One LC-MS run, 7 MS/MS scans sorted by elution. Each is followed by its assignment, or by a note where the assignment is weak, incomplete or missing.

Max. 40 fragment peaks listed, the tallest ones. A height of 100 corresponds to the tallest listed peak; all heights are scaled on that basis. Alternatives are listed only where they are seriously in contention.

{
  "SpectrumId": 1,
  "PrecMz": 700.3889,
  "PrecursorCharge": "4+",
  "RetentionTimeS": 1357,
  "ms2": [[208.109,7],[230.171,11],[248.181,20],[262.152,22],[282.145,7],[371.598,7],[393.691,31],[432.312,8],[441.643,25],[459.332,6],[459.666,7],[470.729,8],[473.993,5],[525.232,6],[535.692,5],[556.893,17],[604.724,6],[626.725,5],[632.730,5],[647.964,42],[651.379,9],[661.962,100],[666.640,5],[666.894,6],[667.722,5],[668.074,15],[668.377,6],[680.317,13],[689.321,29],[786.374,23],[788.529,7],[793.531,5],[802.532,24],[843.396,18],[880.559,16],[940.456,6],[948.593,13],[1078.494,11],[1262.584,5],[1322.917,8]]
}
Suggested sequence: [+229.1629]-K[+229.1629]K[+229.1629]PAPLPPSSS[+79.9663]PGPPSQDSR via the M+1 peak [0.75]; else [+229.1629]-K[+229.1629]K[+229.1629]PAPLPPSS[+79.9663]SPGPPSQDSR via the M+1 peak [0.10]; else [+229.1629]-K[+229.1629]K[+229.1629]PAPLPPS[+79.9663]SSPGPPSQDSR via the M+1 peak [0.05]
Organism: Homo sapiens
Peak labels, taking the likeliest candidate: 262.15 y2, 689.32 y6, 786.37 y7, 393.69 y7++, 843.40 y8, 940.46 y9, 470.73 y9++, 556.89 b4++, 371.60 b4+++, 1322.92 b6, 661.96 b6++, 441.64 b6+++, 473.99 b7+++, 802.53 b9++, 793.53 b9-H2O++, 880.56 b11-H3PO4++, 282.15 int. PPS, 525.23 int. PPSQD, 230.17 intact tag

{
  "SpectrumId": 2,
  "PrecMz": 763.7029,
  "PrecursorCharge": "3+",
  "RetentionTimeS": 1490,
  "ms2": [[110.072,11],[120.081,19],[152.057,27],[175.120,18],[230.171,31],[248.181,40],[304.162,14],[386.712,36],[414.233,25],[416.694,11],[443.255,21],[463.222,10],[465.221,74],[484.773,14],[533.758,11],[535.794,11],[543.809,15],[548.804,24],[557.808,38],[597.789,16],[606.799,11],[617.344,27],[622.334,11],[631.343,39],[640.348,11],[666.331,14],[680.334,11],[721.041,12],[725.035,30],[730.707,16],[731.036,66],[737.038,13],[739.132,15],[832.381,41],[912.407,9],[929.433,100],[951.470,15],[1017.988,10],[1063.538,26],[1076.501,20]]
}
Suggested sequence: [+229.1629]-ERTSS[+79.9663]LTQFPPSQSEER via the M+1 peak [0.65]; else [+229.1629]-ERTS[+79.9663]SLTQFPPSQSEER via the M+1 peak [0.20]
Organism: Homo sapiens
Peak labels, taking the likeliest candidate: 175.12 y1, 304.16 y2, 832.38 y7, 416.69 y7++, 929.43 y8, 465.22 y8++, 1076.50 y9, 606.80 b8++, 680.33 b9++, 912.41 y8-NH3, 386.71 b5-H3PO4++, 443.26 b6-H3PO4++, 533.76 b7-H2O++, 557.81 b8-H3PO4++, 597.79 b8-H2O++, 631.34 b9-H3PO4++, 730.71 precursor-H3PO4+++, 120.08 imm F, 230.17 intact tag, 731.04 precursor-H3PO4+++ iso1

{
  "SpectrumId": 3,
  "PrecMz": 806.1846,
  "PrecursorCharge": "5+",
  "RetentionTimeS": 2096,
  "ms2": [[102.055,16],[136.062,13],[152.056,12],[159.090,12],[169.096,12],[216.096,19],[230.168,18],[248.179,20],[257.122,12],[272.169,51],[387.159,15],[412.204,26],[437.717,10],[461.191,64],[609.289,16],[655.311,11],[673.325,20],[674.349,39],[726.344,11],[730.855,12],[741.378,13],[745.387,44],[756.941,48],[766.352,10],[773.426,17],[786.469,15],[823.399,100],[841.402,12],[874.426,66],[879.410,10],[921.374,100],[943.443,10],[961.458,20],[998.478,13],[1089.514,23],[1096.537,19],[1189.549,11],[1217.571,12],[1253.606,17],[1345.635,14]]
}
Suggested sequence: [+229.1629]-VSEEAESQQQWDTSK[+229.1629]GEQVSQNGLPAEQGS[+79.9663]PR via the M+2 peak [0.80]; else [+229.1629]-VSEEAESQQQWDTSK[+229.1629]GEQVSQN[+0.9840]GLPAEQGS[+79.9663]PR via the M+1 peak [0.10]
Organism: Homo sapiens
Peak labels, taking the likeliest candidate: 272.17 y2, 921.37 y8, 461.19 y8++, 674.35 b4, 745.39 b5, 874.43 b6, 961.46 b7, 1089.51 b8, 1217.57 b9, 1345.64 b10, 1096.54 b15++, 1253.61 b18++, 655.31 y6-H3PO4, 726.34 y7-H3PO4, 823.40 y8-H3PO4, 412.20 y8-H3PO4++, 943.44 b7-H2O, 169.10 int. PA, 216.10 int. SQ, 257.12 int. QQ, 387.16 int. SQNG, 102.06 imm E, 159.09 imm W, 230.17 intact tag

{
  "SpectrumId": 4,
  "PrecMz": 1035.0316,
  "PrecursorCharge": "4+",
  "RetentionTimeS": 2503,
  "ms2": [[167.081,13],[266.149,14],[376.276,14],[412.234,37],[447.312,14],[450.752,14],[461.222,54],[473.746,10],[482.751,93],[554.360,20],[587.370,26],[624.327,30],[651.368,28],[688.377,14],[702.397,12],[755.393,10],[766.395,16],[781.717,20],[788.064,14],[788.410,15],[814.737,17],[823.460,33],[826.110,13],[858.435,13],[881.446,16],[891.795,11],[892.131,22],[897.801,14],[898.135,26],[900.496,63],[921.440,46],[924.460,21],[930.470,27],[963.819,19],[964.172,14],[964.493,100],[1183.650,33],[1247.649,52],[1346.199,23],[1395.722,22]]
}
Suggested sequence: [+229.1629]-RVS[+79.9663]GPDPK[+229.1629]PGSNC[+58.0055]SPAQSVLSEVPSVPTN[+0.9840]GM[+15.9949]AK[+229.1629] via the M+1 peak [0.90]
Organism: Homo sapiens
Peak labels: 376.28 y1, 447.31 y2, 651.37 y4, 766.40 y5, 964.49 y7, 482.75 y7++, 1247.65 y10, 624.33 y10++, 921.44 b6, 461.22 b6++, 688.38 b8++, 963.82 b23+++, 587.37 y4-CH4SO, 702.40 y5-CH4SO, 900.50 y7-CH4SO, 450.75 y7-CH4SO++, 473.75 y7-H2O++, 1183.65 y10-CH4SO, 554.36 b3-H3PO4, 823.46 b6-H3PO4, 412.23 b6-H3PO4++

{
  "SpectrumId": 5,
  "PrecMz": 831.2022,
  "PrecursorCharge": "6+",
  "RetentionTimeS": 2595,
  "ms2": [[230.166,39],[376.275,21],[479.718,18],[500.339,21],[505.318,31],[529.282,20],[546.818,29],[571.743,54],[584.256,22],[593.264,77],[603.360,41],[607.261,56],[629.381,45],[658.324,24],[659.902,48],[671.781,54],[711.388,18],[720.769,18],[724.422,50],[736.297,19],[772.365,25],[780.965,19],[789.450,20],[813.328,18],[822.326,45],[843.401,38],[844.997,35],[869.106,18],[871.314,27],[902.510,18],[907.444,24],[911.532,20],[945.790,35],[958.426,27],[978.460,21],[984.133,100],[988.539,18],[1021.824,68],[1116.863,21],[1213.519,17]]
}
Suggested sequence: [+229.1629]-M[+15.9949]ES[+79.9663]EGGADDSAEEGDLLDDDDNEDRGDDQLELIK[+229.1629]DDEK[+229.1629] via the M+1 peak [0.60]; else [+229.1629]-M[+15.9949]ESEGGADDS[+79.9663]AEEGDLLDDDDNEDRGDDQLELIK[+229.1629]DDEK[+229.1629] via the M+1 peak [0.20]; else [+229.1629]-M[+15.9949]ES[+79.9663]EGGADDSAEEGDLLDDDDN[+0.9840]EDRGDDQLELIK[+229.1629]DDEK[+229.1629] [0.10]
Organism: Homo sapiens
Peak labels, taking the likeliest candidate: 376.28 y1, 505.32 y2, 546.82 y5++, 603.36 y6++, 659.90 y7++, 724.42 y8++, 780.97 y9++, 845.00 y10++, 902.51 y11++, 988.54 y13++, 711.39 y14+++, 869.11 y18+++, 907.44 y19+++, 945.79 y20+++, 984.13 y21+++, 1021.82 y22+++, 1116.86 y25+++

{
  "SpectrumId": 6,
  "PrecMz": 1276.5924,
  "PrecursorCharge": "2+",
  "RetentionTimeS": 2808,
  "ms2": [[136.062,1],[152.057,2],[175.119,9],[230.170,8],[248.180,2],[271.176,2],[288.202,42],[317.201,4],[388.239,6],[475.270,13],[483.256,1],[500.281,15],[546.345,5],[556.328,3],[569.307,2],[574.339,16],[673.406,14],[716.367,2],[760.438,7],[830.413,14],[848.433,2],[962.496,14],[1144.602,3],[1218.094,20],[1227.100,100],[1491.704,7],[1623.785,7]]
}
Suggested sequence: [+229.1629]-SASVVSSDSISTSADNFS[+79.9663]PDLR via the M+1 peak [0.99]
Share of listed intensity explained: 91%; Bonds covered: 11 of 21; Organism: Homo sapiens
Peak labels: 175.12 y1, 288.20 y2, 500.28 y4, 317.20 b1, 388.24 b2, 475.27 b3, 574.34 b4, 673.41 b5, 760.44 b6, 962.50 b8, 1623.79 b15, 271.18 y2-NH3, 483.26 y4-NH3, 569.31 y5-H3PO4, 716.37 y6-H3PO4, 830.41 y7-H3PO4, 1491.70 y14-H3PO4, 556.33 b4-H2O, 1144.60 b10-H2O, 546.35 a4, 1227.10 precursor-H3PO4++, 230.17 intact tag

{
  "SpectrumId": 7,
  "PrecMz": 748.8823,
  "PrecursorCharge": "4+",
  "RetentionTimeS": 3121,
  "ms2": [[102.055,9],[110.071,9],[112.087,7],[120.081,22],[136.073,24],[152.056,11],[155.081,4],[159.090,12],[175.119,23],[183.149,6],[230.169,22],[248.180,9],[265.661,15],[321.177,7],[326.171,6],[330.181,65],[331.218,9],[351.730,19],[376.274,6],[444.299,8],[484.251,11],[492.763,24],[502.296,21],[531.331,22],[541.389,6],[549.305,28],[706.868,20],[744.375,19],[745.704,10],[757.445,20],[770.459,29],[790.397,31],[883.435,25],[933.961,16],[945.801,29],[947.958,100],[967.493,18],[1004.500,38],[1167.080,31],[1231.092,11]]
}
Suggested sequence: [+229.1629]-TLSPEFNERFEWELPLDEAQRR via the M+1 peak [0.99]
Share of listed intensity explained: 74%; Bonds covered: 11 of 21; Organism: Homo sapiens
Peak labels: 175.12 y1, 265.66 y4++, 330.18 y5++, 492.76 y8++, 549.31 y9++, 706.87 y11++, 745.70 y17+++, 1231.09 y19++, 331.22 b1, 444.30 b2, 531.33 b3, 790.40 b11++, 883.44 b12++, 947.96 b13++, 1004.50 b14++, 1167.08 b17++, 321.18 y5-H2O++, 967.49 y8-NH3, 484.25 y8-NH3++, 744.38 precursor-NH3++++, 326.17 int. PLD, 102.06 imm E, 112.09 imm R-NH3, 120.08 imm F, 159.09 imm W, 230.17 intact tag

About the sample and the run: organism=Homo sapiens. Sample details: strain: NCI-H1155; material: cells; health: lung cancer cell line; dose: 1 µM; time: 3 h; extract: IMAC phosphopeptide enrichment; tmt channels: DMSO vehicle, foretinib, cabozantinib (duplicates each). The digestion used trypsin. Acquired on Q Exactive.